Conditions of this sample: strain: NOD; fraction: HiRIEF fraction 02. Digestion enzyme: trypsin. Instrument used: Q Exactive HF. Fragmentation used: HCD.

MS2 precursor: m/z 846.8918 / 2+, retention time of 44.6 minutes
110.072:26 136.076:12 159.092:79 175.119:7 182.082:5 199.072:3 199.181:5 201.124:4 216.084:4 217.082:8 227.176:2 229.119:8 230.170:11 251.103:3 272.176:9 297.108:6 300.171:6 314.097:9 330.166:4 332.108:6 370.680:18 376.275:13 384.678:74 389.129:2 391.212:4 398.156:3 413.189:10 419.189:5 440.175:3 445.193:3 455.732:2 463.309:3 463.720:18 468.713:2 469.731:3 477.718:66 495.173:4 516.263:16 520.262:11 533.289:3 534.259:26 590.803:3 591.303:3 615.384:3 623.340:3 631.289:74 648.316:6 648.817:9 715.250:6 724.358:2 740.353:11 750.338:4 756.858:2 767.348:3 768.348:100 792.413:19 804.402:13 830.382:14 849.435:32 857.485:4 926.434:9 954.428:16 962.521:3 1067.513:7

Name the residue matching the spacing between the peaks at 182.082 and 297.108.
A difference of 115.026 is observed; it matches aspartate (D), residue mass 115.027.

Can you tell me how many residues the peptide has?
Its length is 12 residues.

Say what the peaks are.
y1 +Y (182.082); y2 +D (297.108); y3 +T (398.156); b3 +[TMT6plex]-GND (516.263); b4 +D (631.289); b5 +H (768.348); b6 +W (954.428); b6 2+ (477.718); b7 +I (1067.513); b7 2+ (534.259); b8 2+ +I (590.803); b9 2+ +D (648.316); y4-H2O (495.173); b5-H2O (750.338); b6-H2O 2+ (468.713); a5 (740.353); a6 (926.434); int(DT-H2O) (199.072); int(II-CO) (199.181); int(ID-CO) (201.124); int(DT) (217.082); int(II) (227.176); int(ID) (229.119); int(WI-CO) (272.176); int(WI) (300.171); int(DTD-H2O) (314.097); int(IDT) (330.166); int(DTD) (332.108); int(IDTD) (445.193); imm H (110.072); imm Y (136.076); imm W (159.092); intact tag (230.170); b8 2+ iso1 (591.303); b9 2+ iso1 (648.817)

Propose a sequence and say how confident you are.
1. [TMT6plex]-GNDDHWIIDTDY - 99%